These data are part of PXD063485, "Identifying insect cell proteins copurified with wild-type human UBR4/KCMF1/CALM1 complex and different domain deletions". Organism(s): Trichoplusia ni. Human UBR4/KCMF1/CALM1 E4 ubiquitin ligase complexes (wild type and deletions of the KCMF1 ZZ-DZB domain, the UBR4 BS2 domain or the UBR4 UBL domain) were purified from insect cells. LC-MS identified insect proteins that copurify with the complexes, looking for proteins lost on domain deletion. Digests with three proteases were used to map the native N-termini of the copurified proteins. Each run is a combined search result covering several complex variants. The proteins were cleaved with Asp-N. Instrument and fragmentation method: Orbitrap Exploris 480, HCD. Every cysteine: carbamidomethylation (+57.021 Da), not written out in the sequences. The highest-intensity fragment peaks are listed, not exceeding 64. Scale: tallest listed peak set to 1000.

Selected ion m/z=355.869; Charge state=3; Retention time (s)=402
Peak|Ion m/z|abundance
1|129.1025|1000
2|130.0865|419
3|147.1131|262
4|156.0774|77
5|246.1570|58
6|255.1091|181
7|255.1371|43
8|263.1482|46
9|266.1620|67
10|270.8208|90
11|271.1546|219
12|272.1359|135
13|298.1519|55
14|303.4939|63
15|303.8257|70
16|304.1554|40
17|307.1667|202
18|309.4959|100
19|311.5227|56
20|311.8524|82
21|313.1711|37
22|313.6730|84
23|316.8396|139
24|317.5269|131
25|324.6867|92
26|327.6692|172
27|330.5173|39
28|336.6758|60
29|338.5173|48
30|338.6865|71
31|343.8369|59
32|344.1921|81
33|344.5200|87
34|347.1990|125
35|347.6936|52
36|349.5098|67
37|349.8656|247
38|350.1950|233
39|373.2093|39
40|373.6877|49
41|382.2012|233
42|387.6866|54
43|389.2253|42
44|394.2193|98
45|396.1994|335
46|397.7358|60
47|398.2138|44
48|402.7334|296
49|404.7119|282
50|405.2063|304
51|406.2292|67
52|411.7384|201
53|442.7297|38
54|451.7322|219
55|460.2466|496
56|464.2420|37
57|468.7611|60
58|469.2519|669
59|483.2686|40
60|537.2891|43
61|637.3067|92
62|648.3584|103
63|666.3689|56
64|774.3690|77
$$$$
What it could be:
1. DRPREHKK (very strong)
PTMs: none
Matched intensity: 47%
Bond coverage: 6 of 7
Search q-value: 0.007
Assigned peaks: y(1)-H2O = 129.1025 | b(7) 2+ = 460.2466 | y(1)-NH3 = 130.0865 | b(6) 2+ = 396.1994 | y(1) = 147.1131 | parent-H2O 3+ = 349.8656 | parent-NH3 3+ = 350.1950 | b(7)-NH3 2+ = 451.7322 | b(2)-NH3 = 255.1091 | b(5) 2+ = 327.6692 | b(2) = 272.1359 | y(7) 3+ = 317.5269 | internal PREHK = 648.3584 | b(5)-NH3 = 637.3067 | b(6)-NH3 = 774.3690 | y(6) 2+ = 397.7358 | b(6)-NH3 2+ = 387.6866 | b(4) 2+ = 263.1482 | y(6)-NH3 2+ = 389.2253